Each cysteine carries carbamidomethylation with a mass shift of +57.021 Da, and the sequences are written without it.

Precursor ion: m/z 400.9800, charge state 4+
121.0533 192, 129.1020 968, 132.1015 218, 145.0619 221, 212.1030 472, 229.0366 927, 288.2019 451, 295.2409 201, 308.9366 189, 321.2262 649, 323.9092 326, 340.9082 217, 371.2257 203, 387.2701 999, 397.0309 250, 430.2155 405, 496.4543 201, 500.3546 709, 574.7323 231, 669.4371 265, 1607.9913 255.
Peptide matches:
* KKTSGNQDEILVIR | probable, 90%
Elemental formula: C68H121N21O23
Theoretical neutral mass: 1599.8944 Da
Error: -2.2 ppm
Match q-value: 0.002
From protein: Dynamin-1 (DNM1, Q05193)
Position in protein: 509-522
Measured neutral mass: 1599.891 Da
Order taken from the database: T3-D8, E9-I10, I13-R14
Matched peaks: 288.2019 [y2], 387.2701 [y3], 500.3546 [y4], 129.1020 [b2++], 430.2155 [b8++], 145.0619 [SG internal]

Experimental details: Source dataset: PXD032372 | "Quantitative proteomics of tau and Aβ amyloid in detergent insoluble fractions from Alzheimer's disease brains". Organism(s): Homo sapiens. Conditions of this sample: material: frontal cortex; clinical group: Alzheimer's disease. The digest was prepared with Lys-N. Instrument: Orbitrap Eclipse (fragmentation by HCD).